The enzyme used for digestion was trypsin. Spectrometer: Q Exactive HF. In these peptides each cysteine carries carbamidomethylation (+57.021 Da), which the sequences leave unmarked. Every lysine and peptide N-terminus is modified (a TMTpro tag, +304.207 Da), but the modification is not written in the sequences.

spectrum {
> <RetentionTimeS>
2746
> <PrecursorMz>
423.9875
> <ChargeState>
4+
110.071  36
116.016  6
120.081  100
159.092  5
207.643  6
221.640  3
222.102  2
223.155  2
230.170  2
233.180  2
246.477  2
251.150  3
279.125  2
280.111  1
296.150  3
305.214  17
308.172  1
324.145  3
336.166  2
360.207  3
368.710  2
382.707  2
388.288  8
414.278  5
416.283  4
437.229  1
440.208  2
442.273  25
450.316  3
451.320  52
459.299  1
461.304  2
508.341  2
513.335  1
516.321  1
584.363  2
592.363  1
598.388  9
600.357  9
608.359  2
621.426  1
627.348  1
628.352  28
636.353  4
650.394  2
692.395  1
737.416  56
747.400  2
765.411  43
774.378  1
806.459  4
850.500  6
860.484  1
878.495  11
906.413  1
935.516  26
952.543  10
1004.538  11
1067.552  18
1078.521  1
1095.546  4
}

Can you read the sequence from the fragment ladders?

The neutral mass of the precursor (m/z 423.9875, 4+) is 1691.921 Da.

Starting from a proton (1.007), the b series reads from the N-terminus:
b1 442.273: +441.266 = H with the terminal +304.21
b2 628.352: +186.079 = W
b3 765.411: +137.059 = H
b4 878.495: +113.084 = L/I
b5 935.516: +57.021 = G
b6 1095.546: +160.030 = C(+57.02)
The last b ion falls 579.37 short of MH+ minus water, which corresponds to a gap that fits F + K(+304.21) (order open)

The steps fix HWHLGC{579.37}, where a mass stands for residues that they leave open. I and L are not distinguished.

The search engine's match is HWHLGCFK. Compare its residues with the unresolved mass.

FK[TMTpro] weighs 579.371, for the gap of 579.37.
Whole peptide: calculated 1691.922 Da, measured 1691.921.

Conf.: 0.99
Annotation:
* 451.32 = y1
* 598.39 = y2
* 442.27 = b1
* 221.64 = b1(2+)
* 628.35 = b2
* 765.41 = b3
* 878.50 = b4
* 935.52 = b5
* 1095.55 = b6
* 747.40 = b3-18
* 860.48 = b4-18
* 414.28 = a1
* 600.36 = a2
* 737.42 = a3
* 850.50 = a4
* 1067.55 = a6
* 223.16 = int. HL-28
* 251.15 = int. HL
* 296.15 = int. WH-28
* 308.17 = int. HLG
* 324.15 = int. WH
* 437.23 = int. WHL
* 110.07 = imm H
* 120.08 = imm F
* 159.09 = imm W
* 305.21 = cleaved tag